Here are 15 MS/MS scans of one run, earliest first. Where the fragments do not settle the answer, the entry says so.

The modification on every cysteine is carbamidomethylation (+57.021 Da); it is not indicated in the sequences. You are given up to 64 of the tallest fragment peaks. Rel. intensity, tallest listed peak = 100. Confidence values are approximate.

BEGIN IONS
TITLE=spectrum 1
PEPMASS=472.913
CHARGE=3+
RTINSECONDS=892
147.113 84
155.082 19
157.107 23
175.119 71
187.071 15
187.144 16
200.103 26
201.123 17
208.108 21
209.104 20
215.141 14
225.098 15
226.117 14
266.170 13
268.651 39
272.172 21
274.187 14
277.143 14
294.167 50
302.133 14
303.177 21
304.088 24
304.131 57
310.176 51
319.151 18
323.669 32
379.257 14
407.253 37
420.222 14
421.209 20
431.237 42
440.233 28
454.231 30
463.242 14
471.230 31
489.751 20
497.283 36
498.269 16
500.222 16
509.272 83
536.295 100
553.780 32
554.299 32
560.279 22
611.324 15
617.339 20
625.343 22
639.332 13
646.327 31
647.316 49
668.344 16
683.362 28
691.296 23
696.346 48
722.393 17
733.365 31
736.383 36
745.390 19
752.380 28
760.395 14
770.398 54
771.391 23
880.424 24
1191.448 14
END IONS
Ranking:
1) RHLEFSHAQYK isolated at M+1: 99%
Monoisotopic mass: 1414.7106 Da | Explained intensity: 49% | Neutral mass: 1415.717 Da (M+1 peak) | Order not fixed by the main ion series: R1-H2
Explained peaks: b4 = 536.295, y1 = 147.113, y4 = 509.272, b6 = 770.398, y2 = 310.176, b2 = 294.167, b4 2+ = 268.651, b3 = 407.253, b9 2+ = 553.780, y5 2+ = 323.669, y6 = 733.365, y5 = 646.327, b7 2+ = 454.231, b5 = 683.362, b6-H2O = 752.380, int(AQ) = 200.103, y7 = 880.424, b8 2+ = 489.751, y3-NH3 = 421.209, int(HA) = 209.104, int(SH) = 225.098, a3 = 379.257, b2-NH3 = 277.143, y3-H2O = 420.222, a2 = 266.170

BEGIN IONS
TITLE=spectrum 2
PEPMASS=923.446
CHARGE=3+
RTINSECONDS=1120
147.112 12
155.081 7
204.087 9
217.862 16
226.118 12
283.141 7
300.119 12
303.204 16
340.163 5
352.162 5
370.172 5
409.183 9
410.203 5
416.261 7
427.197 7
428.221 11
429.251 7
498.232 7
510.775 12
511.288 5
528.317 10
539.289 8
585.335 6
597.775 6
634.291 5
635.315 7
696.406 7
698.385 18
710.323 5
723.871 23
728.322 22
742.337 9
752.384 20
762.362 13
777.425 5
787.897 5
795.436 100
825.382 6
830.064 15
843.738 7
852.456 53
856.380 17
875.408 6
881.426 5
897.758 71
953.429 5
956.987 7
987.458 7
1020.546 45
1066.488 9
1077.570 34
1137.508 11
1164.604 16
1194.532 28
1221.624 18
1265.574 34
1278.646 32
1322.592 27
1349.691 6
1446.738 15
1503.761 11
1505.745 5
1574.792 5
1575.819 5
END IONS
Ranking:
1) GAP(ox)GEKGEGGPP(ox)GAAGPAGGSGPAGPP(ox)GPQGVK: 30%
2) something unlisted: 70%
Neutral mass: 2767.316 Da
Explained peaks: y8 = 795.436, y9 = 852.456, y11 = 1020.546, y12 = 1077.570, b15 = 1265.574, y15 = 1278.646, b14 = 1194.532, b16 = 1322.592, y17 2+ = 723.871, y18 2+ = 752.384, y14 = 1221.624, y7 = 698.385, b10 = 856.380, y3 = 303.204, y13 = 1164.604, y17 = 1446.738, y11 2+ = 510.775, int(PQ) = 226.118, int(P(ox)GE) = 300.119, y1 = 147.112, y18 = 1503.761, y5 = 528.317, b12 = 1066.488, b8 = 742.337, y12 2+ = 539.289, y23 2+ = 956.987, int(GP) = 155.081, b25 2+ = 987.458, int(GPQ) = 283.141, int(PAGGSG) = 427.197, y16 = 1349.691, b14 2+ = 597.775, y6 = 585.335, int(P(ox)GAAG) = 370.172, y19 2+ = 787.897, b17 2+ = 710.323, int(GPQG) = 340.163, y19 = 1574.792, y5-NH3 = 511.288, b11 = 953.429, int(PP(ox)GAA) = 410.203

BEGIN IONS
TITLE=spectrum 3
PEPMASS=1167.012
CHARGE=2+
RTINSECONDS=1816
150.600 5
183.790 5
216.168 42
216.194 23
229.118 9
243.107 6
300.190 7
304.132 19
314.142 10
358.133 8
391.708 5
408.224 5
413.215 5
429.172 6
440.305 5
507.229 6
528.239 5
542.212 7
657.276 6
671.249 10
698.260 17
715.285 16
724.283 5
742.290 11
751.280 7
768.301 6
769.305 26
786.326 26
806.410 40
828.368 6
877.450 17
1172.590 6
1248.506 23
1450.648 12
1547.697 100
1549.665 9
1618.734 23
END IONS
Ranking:
1) VEEDNQAPGEEEEAPSNAHPLA: 90%
Monoisotopic mass: 2332.0091 Da | Explained intensity: 61% | Neutral mass: 2332.009 Da | Specificity: one end was not made by the enzyme | Order not fixed by the main ion series: V1-E2, E3-Q6, G9-E13, P15-H19, P20-A22
Explained peaks: y15 = 1547.697, y8 = 806.410, b7 = 786.326, b7-NH3 = 769.305, y16 = 1618.734, y9 = 877.450, b6-NH3 = 698.260, b6 = 715.285, y14 = 1450.648, int(PGEEEE) = 671.249, b2 = 229.118, int(DNQ) = 358.133, int(PGEEE) = 542.212, y3 = 300.190, int(PSNAH) = 507.229, int(NQ) = 243.107, int(DNQA) = 429.172

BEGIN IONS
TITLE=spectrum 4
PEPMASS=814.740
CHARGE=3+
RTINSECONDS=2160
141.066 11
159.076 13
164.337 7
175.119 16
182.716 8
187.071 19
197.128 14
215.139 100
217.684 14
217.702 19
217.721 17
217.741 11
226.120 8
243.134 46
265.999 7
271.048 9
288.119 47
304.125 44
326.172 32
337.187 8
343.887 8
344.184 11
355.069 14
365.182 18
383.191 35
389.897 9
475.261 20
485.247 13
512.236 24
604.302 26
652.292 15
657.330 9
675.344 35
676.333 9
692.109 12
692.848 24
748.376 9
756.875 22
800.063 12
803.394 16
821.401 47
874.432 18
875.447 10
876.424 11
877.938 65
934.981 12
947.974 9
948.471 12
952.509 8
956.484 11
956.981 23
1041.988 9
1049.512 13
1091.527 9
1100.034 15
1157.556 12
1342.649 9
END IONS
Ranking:
1) ELTGERLEQ(deam)ARGPEAQAESAAAR isolated at M+1: 85%
2) ELTGERLEQARGPEAQAESAAAR isolated at M+2: 5%
Monoisotopic mass: 2440.1942 Da | Explained intensity: 57% | Neutral mass: 2441.198 Da (M+1 peak) | Order not fixed by the main ion series: E1-L2, G4-E5, R6-Q9, G12-E14, S19-A22
Explained peaks, assuming the first: a2 = 215.139, int(TGE) = 288.119, b2 = 243.134, y7 = 675.344, b4-H2O = 383.191, b3-H2O = 326.172, y6 = 604.302, y14 2+ = 692.848, b5-H2O = 512.236, y18 2+ iso1 = 956.981, y5 = 475.261, int(GE) = 187.071, y9 = 874.432, y1 = 175.119, y8 = 803.394, y21 2+ = 1100.034, int(TG) = 159.076, y20 2+ = 1049.512, y18-NH3 2+ iso1 = 948.471, y12 = 1157.556, y18 2+ = 956.484, int(TG-H2O) = 141.066, b3 = 344.184, y21-NH3 2+ = 1091.527, y13 2+ = 657.330, y15-H2O 2+ = 748.376, y18-NH3 2+ = 947.974

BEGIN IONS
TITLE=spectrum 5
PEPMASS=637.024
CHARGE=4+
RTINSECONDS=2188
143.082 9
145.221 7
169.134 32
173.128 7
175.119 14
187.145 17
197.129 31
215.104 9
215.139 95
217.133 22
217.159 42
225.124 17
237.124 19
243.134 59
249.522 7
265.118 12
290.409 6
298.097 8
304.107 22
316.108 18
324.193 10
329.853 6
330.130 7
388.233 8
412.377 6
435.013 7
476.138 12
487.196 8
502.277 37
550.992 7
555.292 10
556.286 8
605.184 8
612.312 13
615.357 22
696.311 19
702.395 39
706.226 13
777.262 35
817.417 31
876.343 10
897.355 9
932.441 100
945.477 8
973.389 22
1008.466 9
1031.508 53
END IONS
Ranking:
1) VPGCAHHADSLYTYPVATECHC: 90%
Monoisotopic mass: 2544.0620 Da | Explained intensity: 22% | Neutral mass: 2544.067 Da | Specificity: one end was not made by the enzyme | Order not fixed by the main ion series: V1-P2, G3-Y14, H21-C22
Explained peaks: y6 = 777.262, a2 = 169.134, b2 = 197.129, y8 = 973.389, b13-H2O 2+ = 696.311, y2 = 316.108, y5 = 706.226, y3 = 476.138, y7 = 876.343, y8 2+ = 487.196, y2-H2O = 298.097, y4 = 605.184

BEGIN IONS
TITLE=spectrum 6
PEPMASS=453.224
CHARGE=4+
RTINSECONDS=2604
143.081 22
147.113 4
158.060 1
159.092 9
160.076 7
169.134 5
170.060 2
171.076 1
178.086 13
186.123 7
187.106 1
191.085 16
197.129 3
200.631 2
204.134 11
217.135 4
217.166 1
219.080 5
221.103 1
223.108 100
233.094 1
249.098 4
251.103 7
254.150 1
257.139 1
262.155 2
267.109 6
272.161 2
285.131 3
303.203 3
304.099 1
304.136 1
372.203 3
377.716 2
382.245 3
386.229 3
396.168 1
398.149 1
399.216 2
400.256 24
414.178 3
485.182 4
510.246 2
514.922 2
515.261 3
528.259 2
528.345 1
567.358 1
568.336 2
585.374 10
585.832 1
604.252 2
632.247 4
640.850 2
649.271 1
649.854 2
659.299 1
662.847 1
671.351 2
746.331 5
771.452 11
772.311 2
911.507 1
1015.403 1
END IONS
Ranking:
1) SYSMEHFRWGKPVGK isolated at M+1: 90%
Monoisotopic mass: 1807.8828 Da | Explained intensity: 71% | Neutral mass: 1808.867 Da (M+1 peak) | Order not fixed by the main ion series: S1-Y2, S3-R8, G10-K11
Explained peaks: a2 = 223.108, y4 = 400.256, int(SM-CO) = 191.085, y2 = 204.134, y7 = 771.452, y6 = 585.374, W immonium = 159.092, y2-H2O = 186.123, b2 = 251.103, int(EH) = 267.109, int(SM) = 219.080, int(PV-CO) = 169.134, int(SMEH) = 485.182, int(EH-H2O) = 249.098, y1 = 147.113, int(EHF) = 414.178, y4-H2O = 382.245, y7 2+ = 386.229, int(PV) = 197.129, y3 = 303.203, int(WGK) = 372.203, b9-NH3 2+ = 604.252, y7-NH3 2+ = 377.716, y4 2+ = 200.631, int(EHF-H2O) = 396.168, int(MEH) = 398.149, int(PVG) = 254.150, b2-H2O = 233.094, y2-NH3 = 187.106

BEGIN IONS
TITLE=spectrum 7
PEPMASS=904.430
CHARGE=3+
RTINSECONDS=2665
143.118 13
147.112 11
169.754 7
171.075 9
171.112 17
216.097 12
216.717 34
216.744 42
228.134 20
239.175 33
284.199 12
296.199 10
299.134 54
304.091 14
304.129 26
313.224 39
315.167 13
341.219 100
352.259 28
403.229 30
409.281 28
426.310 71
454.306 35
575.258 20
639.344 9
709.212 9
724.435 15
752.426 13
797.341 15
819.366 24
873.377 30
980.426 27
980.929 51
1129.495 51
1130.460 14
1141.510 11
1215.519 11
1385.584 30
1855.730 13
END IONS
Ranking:
1) GLLGLP(ox)GQP(ox)GPP(ox)GHP(ox)GP(ox)PGEPGM(ox)DGAAGK: 15%
2) GLLGLP(ox)GQP(ox)GP(ox)PGHP(ox)GPP(ox)GEPGM(ox)DGAAGK: 15%
3) GLLGLP(ox)GQP(ox)GP(ox)PGHP(ox)GP(ox)PGEP(ox)GMDGAAGK: 10%
4) something unlisted: 60%
Neutral mass: 2710.268 Da
Explained peaks, assuming the first: b4 = 341.219, a5 = 426.310, int(P(ox)GQ) = 299.134, y24 2+ = 1129.495, y21 2+ iso1 = 980.929, a4 = 313.224, b5 = 454.306, y5 = 403.229, y15 = 1385.584, y21 2+ = 980.426, y9 = 819.366, int(P(ox)GPP(ox)GH) = 575.258, b2 = 171.112, a8 = 724.435, a2 = 143.118, b8 = 752.426, b3 = 284.199, y13 = 1215.519, y1 = 147.112

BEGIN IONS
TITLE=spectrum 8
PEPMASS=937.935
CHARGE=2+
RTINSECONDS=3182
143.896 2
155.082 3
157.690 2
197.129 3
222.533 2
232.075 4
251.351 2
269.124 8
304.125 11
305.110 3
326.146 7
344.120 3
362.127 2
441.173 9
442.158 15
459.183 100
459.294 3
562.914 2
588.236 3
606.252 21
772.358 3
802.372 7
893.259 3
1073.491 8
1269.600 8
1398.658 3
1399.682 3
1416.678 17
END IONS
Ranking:
1) ACKPDLSAETPVFPGNGD: 90%
Monoisotopic mass: 1873.8516 Da | Explained intensity: 88% | Neutral mass: 1873.855 Da | Specificity: one end was not made by the enzyme | Order not fixed by the main ion series: A1-C2, K3-S7, A8-T10, P11-V12, N16-D18
Explained peaks: y5 = 459.183, y6 = 606.252, b13 = 1416.678, y5-NH3 = 442.158, y5-H2O = 441.173, b12 = 1269.600, int(PGN) = 269.124, b10 = 1073.491, int(PGNG) = 326.146, y8 = 802.372, b2 = 232.075, b13-H2O = 1398.658, y3 = 305.110, int(PG) = 155.082, b7 = 772.358, int(PV) = 197.129, y4-H2O = 344.120, y6-H2O = 588.236, y4 = 362.127

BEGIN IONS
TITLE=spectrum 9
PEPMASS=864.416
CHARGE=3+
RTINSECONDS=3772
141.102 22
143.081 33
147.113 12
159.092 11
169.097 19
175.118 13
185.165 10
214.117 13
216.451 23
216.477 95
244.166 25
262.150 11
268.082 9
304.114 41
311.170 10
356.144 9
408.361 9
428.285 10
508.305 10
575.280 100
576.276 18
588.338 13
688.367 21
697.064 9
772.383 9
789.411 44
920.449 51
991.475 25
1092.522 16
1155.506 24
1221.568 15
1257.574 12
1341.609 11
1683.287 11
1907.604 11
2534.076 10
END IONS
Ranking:
1) IKDDGPSQNDSVIETAMTLPSESR isolated at M+1: 90%
Monoisotopic mass: 2589.2228 Da | Explained intensity: 44% | Neutral mass: 2590.226 Da (M+1 peak) | Order not fixed by the main ion series: I1-I13, P20-E22
Explained peaks: y5 = 575.280, y8 = 920.449, y7 = 789.411, int(SES) = 304.114, y9 = 991.475, y6 = 688.367, y10 = 1092.522, y11 = 1221.568, y1 = 175.118, y2 = 262.150, y7-NH3 = 772.383

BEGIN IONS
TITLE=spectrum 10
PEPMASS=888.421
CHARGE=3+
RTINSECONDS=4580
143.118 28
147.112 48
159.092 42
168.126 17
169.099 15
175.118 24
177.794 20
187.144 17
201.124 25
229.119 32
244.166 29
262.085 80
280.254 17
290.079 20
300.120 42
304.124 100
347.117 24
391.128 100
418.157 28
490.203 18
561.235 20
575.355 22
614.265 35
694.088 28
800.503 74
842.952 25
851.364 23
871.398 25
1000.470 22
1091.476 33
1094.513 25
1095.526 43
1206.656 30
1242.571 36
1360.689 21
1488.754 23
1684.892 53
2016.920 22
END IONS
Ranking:
1) TCEVAAWCPVEDDTEVPKPAFLK isolated at M+1: 90%
Monoisotopic mass: 2661.2455 Da | Explained intensity: 53% | Neutral mass: 2662.241 Da (M+1 peak) | Order not fixed by the main ion series: T1-C2, A6-C8, P9-V10, E11-V16, P17-K18, P19-L22
Explained peaks: b3 = 391.128, b2 = 262.085, y7 = 800.503, y15 = 1684.892, y1 = 147.112, W immonium = 159.092, b6-H2O = 614.265, int(EV) = 229.119, int(AWC) = 418.157, y15 2+ = 842.952, int(EV-CO) = 201.124, int(WC) = 347.117, y13 = 1488.754, y5 = 575.355, int(CE) = 290.079, b5 = 561.235, b4 = 490.203, int(PA) = 169.099

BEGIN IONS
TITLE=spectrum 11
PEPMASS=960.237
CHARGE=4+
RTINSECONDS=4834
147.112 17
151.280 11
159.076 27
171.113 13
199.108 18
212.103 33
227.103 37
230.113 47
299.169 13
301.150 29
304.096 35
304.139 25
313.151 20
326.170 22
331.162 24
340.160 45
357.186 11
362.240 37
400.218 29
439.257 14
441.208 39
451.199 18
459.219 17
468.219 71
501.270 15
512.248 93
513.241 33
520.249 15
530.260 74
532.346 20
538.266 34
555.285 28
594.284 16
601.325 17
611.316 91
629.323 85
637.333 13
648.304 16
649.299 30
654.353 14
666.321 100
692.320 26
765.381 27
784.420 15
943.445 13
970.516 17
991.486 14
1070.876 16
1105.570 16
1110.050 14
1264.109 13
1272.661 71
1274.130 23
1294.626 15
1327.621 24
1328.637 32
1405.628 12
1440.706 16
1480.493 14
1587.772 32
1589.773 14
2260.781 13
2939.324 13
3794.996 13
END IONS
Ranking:
1) SAATQAVPTPNQQPEVLYNQIFINNEWHDAVSKK: 90%
Monoisotopic mass: 3836.9122 Da | Explained intensity: 69% | Neutral mass: 3836.919 Da | Specificity: one end was not made by the enzyme | Order not fixed by the main ion series: S1-A2, P8-Q13, P14-V16, L17-I21, N24-E26, H28-D29, A30-V31, S32-K33
Explained peaks: int(PTPNQQ) = 666.321, b6-H2O = 512.248, b7-H2O = 611.316, b7 = 629.323, b6 = 530.260, y21 2+ = 1272.661, int(PNQQ) = 468.219, b3 = 230.113, int(PNQ) = 340.160, b5-H2O = 441.208, int(PE) = 227.103, y3 = 362.240, b3-H2O = 212.103, y13 = 1587.772, int(ATQ) = 301.150, int(TQAV) = 400.218, b2 = 159.076, b4 = 331.162, y11 = 1327.621, int(PEV) = 326.170, y5 = 532.346, b4-H2O = 313.151, int(PT) = 199.108, a7 = 601.325, b5 = 459.219, y1 = 147.112, y8 = 970.516, y12 = 1440.706, y7 = 784.420, b13 = 1294.626, int(PEVL) = 439.257, y18 2+ = 1110.050, int(QAV) = 299.169, int(AV) = 171.113, y21-NH3 2+ = 1264.109

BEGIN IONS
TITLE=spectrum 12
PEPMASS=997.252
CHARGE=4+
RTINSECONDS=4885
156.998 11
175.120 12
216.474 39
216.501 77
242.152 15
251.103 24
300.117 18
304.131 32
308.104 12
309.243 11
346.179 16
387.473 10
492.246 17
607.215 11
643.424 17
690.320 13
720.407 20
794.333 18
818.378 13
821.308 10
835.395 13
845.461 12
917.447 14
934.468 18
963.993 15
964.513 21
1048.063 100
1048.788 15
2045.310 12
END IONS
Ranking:
1) YSIQNTQVAFCFSETIPAPTGKNEAQQKSDLELLR isolated at M+2: 60%
2) something unlisted: 40%
Neutral mass: 3984.979 Da (M+2 peak)
Explained peaks: y19 2+ = 1048.063, b2 = 251.103, b8 = 934.468, b4 = 492.246, b3-H2O = 346.179, int(IQ) = 242.152, b8-NH3 = 917.447, b7 = 835.395, b6-NH3 = 690.320, b7-NH3 = 818.378, int(FC) = 308.104, y1 = 175.120

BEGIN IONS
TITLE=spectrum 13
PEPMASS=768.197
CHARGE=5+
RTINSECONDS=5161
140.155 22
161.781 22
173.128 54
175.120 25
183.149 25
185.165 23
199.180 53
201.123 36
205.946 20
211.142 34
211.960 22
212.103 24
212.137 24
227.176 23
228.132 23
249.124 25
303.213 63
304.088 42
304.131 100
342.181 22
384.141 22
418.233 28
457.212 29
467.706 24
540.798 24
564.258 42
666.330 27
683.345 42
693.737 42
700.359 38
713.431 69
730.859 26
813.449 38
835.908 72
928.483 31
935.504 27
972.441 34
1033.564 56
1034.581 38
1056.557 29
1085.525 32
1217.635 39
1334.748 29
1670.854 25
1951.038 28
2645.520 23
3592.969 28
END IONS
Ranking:
1) QKTENVLVDEPLIHATTYIPLMDNADSNPVVDKR isolated at M+1: 60%
2) something unlisted: 40%
Neutral mass: 3835.949 Da (M+1 peak)
Explained peaks: y15 2+ = 835.908, y6 = 713.431, y2 = 303.213, y18 3+ = 683.345, b7 = 813.449, b6 = 700.359, int(PLMD) = 457.212, y3 = 418.233, y1 = 175.120, b15-NH3 = 1670.854

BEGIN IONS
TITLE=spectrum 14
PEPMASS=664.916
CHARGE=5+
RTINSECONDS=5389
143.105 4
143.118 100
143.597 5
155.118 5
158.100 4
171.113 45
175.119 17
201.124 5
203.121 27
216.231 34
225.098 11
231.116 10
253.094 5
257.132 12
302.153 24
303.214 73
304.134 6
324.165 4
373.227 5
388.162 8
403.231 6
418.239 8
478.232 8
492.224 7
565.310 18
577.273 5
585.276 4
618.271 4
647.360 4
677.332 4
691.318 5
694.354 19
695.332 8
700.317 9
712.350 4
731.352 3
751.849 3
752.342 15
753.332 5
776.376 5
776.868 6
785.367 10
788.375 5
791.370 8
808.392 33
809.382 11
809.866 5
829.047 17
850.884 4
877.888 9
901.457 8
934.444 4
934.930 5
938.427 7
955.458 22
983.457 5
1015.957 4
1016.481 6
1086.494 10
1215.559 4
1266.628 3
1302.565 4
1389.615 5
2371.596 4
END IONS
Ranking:
1) DLFDRAVM(ox)VSHYIHDLSSEMFNEFDKR isolated at M+3: 95%
Monoisotopic mass: 3316.5281 Da | Explained intensity: 63% | Neutral mass: 3319.544 Da (M+3 peak) | Order not fixed by the main ion series: D1-R5, A6-M8, S10-H11, H14-D15
Explained peaks: int(AV-CO) = 143.118, y2 = 303.214, int(AV) = 171.113, y6 = 808.392, y7 = 955.458, y5 = 694.354, y4 = 565.310, y1 = 175.119, y18 3+ = 752.342, int(SH) = 225.098, y19 3+ = 785.367, y8 = 1086.494, y14 2+ = 877.888, y3 = 418.239, y7 2+ = 478.232, int(SHY) = 388.162, y6-NH3 = 791.370, y7-NH3 = 938.427, y2-NH3 2+ = 143.597, int(HD) = 253.094, b20 3+ = 788.375, a2 = 201.124, y11 = 1389.615, y9 = 1215.559, y16 2+ = 1015.957, y5-NH3 = 677.332, y10 = 1302.565, y15 2+ = 934.444, b5 2+ = 324.165, y12 2+ = 751.849

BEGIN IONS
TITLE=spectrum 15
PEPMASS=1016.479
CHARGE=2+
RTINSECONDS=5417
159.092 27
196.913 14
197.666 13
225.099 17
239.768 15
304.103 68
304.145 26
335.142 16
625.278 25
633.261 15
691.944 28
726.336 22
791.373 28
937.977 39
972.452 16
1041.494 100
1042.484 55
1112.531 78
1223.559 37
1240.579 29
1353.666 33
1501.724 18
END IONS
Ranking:
1) GGTWEFLQAPAFTEYGEK isolated at M+1: 90%
Monoisotopic mass: 2029.9422 Da | Explained intensity: 55% | Neutral mass: 2030.943 Da (M+1 peak) | Order not fixed by the main ion series: G1-F6, P10-F12, E14-K18
Explained peaks: y9 = 1041.494, y10 = 1112.531, y11-NH3 = 1223.559, y12 = 1353.666, y11 = 1240.579, b7 = 791.373, W immonium = 159.092, y5 = 625.278, y6 = 726.336, b9-H2O = 972.452

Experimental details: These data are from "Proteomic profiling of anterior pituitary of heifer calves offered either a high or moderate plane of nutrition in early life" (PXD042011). Source species: Bos taurus. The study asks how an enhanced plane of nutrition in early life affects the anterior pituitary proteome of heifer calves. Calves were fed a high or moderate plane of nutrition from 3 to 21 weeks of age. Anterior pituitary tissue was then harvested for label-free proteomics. Conditions of this sample: material: anterior pituitary; time: 21 weeks of age. The enzyme used for digestion was trypsin. Instrument: Q Exactive HF; fragmentation: HCD.